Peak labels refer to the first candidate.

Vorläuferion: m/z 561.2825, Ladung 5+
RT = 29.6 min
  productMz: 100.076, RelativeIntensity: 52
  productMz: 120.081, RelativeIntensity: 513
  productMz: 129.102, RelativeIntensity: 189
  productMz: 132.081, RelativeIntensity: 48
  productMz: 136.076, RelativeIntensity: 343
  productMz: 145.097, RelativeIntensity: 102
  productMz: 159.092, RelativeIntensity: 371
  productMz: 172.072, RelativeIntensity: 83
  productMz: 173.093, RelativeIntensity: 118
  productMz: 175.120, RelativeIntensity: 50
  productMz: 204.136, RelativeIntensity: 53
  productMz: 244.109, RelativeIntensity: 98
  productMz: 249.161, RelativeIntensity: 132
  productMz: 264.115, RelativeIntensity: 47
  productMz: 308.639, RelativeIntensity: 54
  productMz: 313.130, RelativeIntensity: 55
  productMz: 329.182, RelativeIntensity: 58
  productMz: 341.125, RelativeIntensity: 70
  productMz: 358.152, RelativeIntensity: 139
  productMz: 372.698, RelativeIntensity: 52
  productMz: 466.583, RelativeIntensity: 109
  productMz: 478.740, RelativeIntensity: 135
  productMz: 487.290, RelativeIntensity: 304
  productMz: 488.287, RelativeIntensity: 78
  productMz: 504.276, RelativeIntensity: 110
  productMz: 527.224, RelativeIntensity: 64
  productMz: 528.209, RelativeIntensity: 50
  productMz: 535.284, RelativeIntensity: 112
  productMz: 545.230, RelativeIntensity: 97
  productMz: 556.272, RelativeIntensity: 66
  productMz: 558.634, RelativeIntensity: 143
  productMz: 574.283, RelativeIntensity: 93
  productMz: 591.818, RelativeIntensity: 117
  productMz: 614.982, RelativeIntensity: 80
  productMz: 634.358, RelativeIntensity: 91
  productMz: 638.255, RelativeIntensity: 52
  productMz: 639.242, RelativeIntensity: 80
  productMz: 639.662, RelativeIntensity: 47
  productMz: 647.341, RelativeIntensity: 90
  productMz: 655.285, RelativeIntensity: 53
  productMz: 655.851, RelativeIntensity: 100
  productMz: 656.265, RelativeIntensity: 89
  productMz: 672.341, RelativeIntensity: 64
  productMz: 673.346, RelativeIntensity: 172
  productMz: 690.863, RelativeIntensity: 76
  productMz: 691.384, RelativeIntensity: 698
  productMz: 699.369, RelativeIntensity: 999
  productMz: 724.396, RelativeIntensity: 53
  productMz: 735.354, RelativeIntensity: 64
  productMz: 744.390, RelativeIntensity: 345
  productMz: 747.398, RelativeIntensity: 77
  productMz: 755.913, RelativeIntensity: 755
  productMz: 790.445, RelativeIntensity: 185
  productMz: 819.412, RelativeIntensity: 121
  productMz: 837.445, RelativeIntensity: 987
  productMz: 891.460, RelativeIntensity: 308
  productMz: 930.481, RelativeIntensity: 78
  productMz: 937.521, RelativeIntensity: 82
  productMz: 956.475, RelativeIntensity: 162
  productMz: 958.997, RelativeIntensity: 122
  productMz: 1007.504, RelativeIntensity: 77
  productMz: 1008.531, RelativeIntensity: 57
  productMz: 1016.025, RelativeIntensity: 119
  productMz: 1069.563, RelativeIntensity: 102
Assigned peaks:
* 175.12 = y1
* 819.41 = y6
* 956.48 = y7
* 478.74 = y7++
* 1069.56 = y8
* 535.28 = y8++
* 591.82 = y9++
* 655.85 = y10++
* 699.37 = y11++
* 466.58 = y11+++
* 755.91 = y12++
* 504.28 = y12+++
* 837.45 = y13++
* 558.63 = y13+++
* 930.48 = y14++
* 959.00 = y15++
* 639.66 = y15+++
* 1016.03 = y16++
* 173.09 = b2
* 545.23 = b6
* 647.34 = y10-NH3++
* 690.86 = y11-NH3++
* 747.40 = y12-NH3++
* 1007.50 = y16-NH3++
* 527.22 = b6-H2O
* 528.21 = b6-NH3
* 655.29 = b8-H2O
* 656.27 = b8-NH3
* 145.10 = a2
* 172.07 = internal GN
* 244.11 = internal GW
* 329.18 = internal LSQ
* 358.15 = internal NGW
* 136.08 = immonium Y
* 159.09 = immonium W
Interpretation: ATGNSNAGVNGWYLSQILHKEYHSR (about even, 50%); or ATGNSNAGVNGWYLSQLLHKEYHSR (about even, 50%)
Leucine and isoleucine cannot be told apart here.

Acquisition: Organisms in this study: Nitratidesulfovibrio vulgaris str. Hildenborough and Methanococcus maripaludis S2. Proteolysis was carried out with trypsin. The fragmentation method was HCD, and the measurements were made on Orbitrap Exploris 480.